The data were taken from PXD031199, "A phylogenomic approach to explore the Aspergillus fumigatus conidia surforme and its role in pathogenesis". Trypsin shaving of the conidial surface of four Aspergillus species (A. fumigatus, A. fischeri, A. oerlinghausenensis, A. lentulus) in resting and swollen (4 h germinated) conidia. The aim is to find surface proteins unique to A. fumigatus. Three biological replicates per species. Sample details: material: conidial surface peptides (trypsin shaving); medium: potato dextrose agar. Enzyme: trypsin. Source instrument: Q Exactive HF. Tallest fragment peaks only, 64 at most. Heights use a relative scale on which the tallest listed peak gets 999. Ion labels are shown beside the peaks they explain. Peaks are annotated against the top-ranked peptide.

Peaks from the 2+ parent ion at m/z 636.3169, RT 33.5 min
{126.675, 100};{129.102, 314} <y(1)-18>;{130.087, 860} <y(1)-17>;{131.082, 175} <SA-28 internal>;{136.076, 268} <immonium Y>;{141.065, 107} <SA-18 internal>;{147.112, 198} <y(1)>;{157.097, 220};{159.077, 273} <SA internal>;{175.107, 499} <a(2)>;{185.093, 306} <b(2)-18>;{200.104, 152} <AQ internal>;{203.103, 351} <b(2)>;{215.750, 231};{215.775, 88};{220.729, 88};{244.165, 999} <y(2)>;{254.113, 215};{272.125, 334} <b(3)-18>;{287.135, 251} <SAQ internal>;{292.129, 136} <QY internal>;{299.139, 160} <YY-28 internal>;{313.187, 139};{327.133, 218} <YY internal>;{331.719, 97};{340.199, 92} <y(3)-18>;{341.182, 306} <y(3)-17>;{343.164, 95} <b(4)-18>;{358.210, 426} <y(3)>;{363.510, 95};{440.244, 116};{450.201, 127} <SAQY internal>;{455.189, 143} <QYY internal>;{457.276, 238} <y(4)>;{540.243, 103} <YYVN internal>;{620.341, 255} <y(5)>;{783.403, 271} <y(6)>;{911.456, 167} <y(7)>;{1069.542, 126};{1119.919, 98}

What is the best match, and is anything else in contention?
- TTSAQYYVNPK (confidence 99%)

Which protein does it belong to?
Secreted beta-glucosidase sun1 (sun1, Q4WGL5, Aspergillus fumigatus), residues 309 to 319; the same sequence is also encoded elsewhere (other genes: 8).

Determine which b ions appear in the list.
b2.